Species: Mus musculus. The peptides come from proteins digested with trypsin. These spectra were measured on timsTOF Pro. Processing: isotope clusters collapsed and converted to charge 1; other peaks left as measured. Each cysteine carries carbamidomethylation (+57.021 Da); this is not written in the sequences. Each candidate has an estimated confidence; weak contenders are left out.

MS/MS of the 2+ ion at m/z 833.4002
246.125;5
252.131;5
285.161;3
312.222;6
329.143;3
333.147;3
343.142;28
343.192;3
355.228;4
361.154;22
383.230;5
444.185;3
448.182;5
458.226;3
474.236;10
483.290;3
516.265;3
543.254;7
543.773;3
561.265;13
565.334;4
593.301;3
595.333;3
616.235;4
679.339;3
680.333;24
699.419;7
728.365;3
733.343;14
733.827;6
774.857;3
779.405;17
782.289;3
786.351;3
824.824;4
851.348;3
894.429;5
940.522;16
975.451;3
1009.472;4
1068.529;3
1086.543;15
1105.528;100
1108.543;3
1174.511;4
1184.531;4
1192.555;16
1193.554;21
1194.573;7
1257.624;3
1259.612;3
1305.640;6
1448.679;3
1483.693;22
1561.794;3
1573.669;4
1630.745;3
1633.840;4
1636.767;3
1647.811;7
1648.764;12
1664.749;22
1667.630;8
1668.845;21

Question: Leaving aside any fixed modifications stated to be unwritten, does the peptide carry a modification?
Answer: No, none.

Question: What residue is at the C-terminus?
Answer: Arginine [R].

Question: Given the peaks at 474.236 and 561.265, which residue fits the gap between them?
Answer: With a residue mass of 87.032, serine (S) matches the gap of 87.029.

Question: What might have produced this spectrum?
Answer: VTCISPNDVSFAEAR
Est. probability: 99%

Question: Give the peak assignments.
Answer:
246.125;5 [?]
252.131;5 [?]
285.161;3 [?]
312.222;6 [?]
329.143;3 [int(NDV)]
333.147;3 [?]
343.142;28 [b(3)-H2O]
343.192;3 [?]
355.228;4 [?]
361.154;22 [b(3)]
383.230;5 [?]
444.185;3 [?]
448.182;5 [?]
458.226;3 [?]
474.236;10 [b(4)]
483.290;3 [?]
516.265;3 [?]
543.254;7 [b(5)-H2O]
543.773;3 [?]
561.265;13 [b(5)]
565.334;4 [?]
593.301;3 [y(5)]
595.333;3 [?]
616.235;4 [?]
679.339;3 [?]
680.333;24 [y(6)]
699.419;7 [?]
728.365;3 [?]
733.343;14 [y(13)++]
733.827;6 [?]
774.857;3 [y(14)-H2O++]
779.405;17 [y(7)]
782.289;3 [?]
786.351;3 [?]
824.824;4 [?]
851.348;3 [?]
894.429;5 [y(8)]
940.522;16 [?]
975.451;3 [?]
1009.472;4 [?]
1068.529;3 [?]
1086.543;15 [?]
1105.528;100 [y(10)]
1108.543;3 [?]
1174.511;4 [?]
1184.531;4 [?]
1192.555;16 [y(11)]
1193.554;21 [y(11) iso1]
1194.573;7 [?]
1257.624;3 [?]
1259.612;3 [?]
1305.640;6 [y(12)]
1448.679;3 [?]
1483.693;22 [?]
1561.794;3 [?]
1573.669;4 [?]
1630.745;3 [?]
1633.840;4 [?]
1636.767;3 [?]
1647.811;7 [?]
1648.764;12 [?]
1664.749;22 [?]
1667.630;8 [?]
1668.845;21 [?]

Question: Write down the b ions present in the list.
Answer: b3, b4 and b5.

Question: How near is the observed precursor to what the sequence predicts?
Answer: The calculated m/z equals 833.3987; accordingly, the error equals +1.8 ppm.

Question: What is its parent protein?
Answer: Tubulin-specific chaperone D (Tbcd, Q8BYA0), residues 803 to 817.